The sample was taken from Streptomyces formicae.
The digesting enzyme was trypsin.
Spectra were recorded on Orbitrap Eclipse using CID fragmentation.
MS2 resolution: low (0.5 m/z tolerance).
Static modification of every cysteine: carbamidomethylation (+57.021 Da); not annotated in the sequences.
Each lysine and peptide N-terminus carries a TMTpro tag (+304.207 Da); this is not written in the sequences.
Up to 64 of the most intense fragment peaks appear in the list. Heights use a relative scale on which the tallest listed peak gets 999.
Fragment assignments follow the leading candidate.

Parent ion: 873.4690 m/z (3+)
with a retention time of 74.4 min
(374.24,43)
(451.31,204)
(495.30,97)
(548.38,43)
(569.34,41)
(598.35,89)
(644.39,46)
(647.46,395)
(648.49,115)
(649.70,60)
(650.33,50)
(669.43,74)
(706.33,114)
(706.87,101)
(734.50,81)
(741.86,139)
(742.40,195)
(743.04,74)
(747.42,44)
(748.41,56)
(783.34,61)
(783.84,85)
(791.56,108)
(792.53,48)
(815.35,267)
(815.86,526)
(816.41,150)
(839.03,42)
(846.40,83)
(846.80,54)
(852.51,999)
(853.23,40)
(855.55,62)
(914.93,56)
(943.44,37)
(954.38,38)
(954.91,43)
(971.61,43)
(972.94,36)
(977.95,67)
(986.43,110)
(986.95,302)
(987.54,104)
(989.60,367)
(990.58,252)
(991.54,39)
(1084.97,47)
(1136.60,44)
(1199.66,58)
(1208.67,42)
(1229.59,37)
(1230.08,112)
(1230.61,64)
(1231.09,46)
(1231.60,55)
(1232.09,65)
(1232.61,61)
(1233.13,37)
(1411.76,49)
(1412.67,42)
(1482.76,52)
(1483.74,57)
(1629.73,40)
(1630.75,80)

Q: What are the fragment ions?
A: y1 +K (451.31); y3 +PV (647.46); y4 +S (734.50); y5 +G (791.56); y7 +PT (989.60); y7++ (495.30); y8 +M(+15.99) (1136.60); b4 (747.42); b4++ (374.24); b9 (1411.76); b9++ (706.33); b10 +A (1482.76); b10++ (741.86); b11 +M(+15.99) (1629.73); b11++ (815.86); b15++ (986.95); y7-H2O (971.61); y3 isotope (648.49); y5 isotope (792.53); y7 isotope (990.58); b9 isotope (1412.67); b10 isotope (1483.74)

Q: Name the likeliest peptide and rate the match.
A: RNGDFEQFLAM(+15.99)PTGSPVK
Conf.: 99%

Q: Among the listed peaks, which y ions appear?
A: y1, y3, y4, y5, y7 and y8.

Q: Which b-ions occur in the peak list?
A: b4, b9, b10, b11 and b15.

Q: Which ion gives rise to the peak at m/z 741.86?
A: You are looking at b10++ at m/z 741.86, which corresponds to the first 10 residues (RNGDFEQFLA), charge 2+.

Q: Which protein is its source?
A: Oligopeptide ABC transporter, periplasmic oligopeptide-binding protein OppA (KY5_5630, A0A291QGG7), residues 203 to 220.